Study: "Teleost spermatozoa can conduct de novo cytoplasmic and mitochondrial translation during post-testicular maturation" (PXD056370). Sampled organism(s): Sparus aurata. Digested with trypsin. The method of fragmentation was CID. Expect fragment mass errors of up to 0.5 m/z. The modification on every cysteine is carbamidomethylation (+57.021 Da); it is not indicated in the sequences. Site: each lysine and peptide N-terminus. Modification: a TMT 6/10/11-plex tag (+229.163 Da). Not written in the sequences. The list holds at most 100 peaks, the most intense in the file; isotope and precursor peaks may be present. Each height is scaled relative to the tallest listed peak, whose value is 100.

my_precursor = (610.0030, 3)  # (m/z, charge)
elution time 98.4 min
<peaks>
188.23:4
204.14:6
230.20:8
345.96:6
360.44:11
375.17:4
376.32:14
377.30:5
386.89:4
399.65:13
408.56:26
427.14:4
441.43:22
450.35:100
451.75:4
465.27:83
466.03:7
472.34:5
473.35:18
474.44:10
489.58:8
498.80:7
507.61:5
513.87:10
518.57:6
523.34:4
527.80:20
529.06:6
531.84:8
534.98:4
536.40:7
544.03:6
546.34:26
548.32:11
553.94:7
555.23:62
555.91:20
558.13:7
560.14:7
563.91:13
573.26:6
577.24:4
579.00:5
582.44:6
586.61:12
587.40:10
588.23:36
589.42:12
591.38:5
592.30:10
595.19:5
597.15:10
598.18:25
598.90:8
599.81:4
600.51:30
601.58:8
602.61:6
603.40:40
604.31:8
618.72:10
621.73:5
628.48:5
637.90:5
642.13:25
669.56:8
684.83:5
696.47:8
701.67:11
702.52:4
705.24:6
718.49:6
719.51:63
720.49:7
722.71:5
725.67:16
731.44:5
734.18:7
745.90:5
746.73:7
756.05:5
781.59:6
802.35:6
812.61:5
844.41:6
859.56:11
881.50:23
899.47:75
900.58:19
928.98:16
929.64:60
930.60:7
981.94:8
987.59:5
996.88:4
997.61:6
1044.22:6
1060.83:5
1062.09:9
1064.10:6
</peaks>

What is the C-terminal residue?
R, that is, arginine.

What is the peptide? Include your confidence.
SSTLTPLPTIDPSNR 0.99

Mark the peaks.
376.32	y3+ +SNR
473.35	y4+ +P
588.23	y5+ +D
899.47	y8+ +PTI
450.35	y8++
555.23	y10++ +PL
719.51	b5+
360.44	b5++
929.64	b7+ +PL
465.27	b7++
513.87	b8++ +P
881.50	y8-H2O+
441.43	y8-H2O++
546.34	y10-H2O++
600.51	b4-H2O+
589.42	y5+ M+1
601.58	b4-H2O+ M+1
720.49	b5+ M+1
900.58	y8+ M+1
930.60	b7+ M+1

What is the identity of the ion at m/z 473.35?
At m/z 473.35: y4+, corresponding to the last 4 residues (PSNR), charge 1+.

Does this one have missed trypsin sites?
None were missed.

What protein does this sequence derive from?
Ciliary microtubule inner protein 2B (cimip2b, A0A671Y8A8), residues 226 to 240.

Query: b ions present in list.
b5, b7 and b8.